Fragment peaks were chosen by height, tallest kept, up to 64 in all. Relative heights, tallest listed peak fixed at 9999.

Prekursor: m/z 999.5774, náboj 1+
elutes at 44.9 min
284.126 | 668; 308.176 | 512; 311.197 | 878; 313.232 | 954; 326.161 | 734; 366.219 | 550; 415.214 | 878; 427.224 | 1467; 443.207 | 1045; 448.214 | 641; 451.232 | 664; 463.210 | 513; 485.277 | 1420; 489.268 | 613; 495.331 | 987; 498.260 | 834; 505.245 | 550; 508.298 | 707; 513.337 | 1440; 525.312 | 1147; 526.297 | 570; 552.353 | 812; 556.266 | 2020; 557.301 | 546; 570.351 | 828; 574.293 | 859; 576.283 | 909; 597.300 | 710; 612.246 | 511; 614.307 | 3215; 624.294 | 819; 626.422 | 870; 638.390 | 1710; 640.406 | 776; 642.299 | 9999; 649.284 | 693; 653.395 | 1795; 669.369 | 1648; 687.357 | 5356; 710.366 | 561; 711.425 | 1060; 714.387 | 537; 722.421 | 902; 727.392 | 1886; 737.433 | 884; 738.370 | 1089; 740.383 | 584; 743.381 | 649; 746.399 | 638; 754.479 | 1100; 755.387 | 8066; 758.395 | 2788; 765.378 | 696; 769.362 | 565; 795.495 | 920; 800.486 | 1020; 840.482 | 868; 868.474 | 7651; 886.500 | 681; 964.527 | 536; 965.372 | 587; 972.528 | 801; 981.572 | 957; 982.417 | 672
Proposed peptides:
- AQFTGHIIL (confidence 99%)
Modifications: none
Intensity explained: 47%
Protein match: Selenoprotein N (SELENON, Q9NZV5)
Order taken from the database: A1-Q2
Assignments: 308.176 (int. GHI) | 443.207 (int. FTGH) | 448.214 (b4) | 495.331 (y4) | 505.245 (b5) | 552.353 (y5) | 614.307 (a6) | 624.294 (b6-H2O) | 642.299 (b6) | 653.395 (y6) | 727.392 (a7) | 738.370 (b7-NH3) | 755.387 (b7) | 800.486 (y7) | 840.482 (a8) | 868.474 (b8) | 981.572 (prec-H2O)

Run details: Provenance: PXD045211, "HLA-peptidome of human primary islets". The sample is from Homo sapiens. Sample details: material: pancreatic islets; clinical group: non-diabetic donor; treatment: none (untreated); extract: HLA class I-bound peptides (W6/32 immunoprecipitation). The analysis was done without digesting the sample with a protease. MS/MS acquired on timsTOF SCP.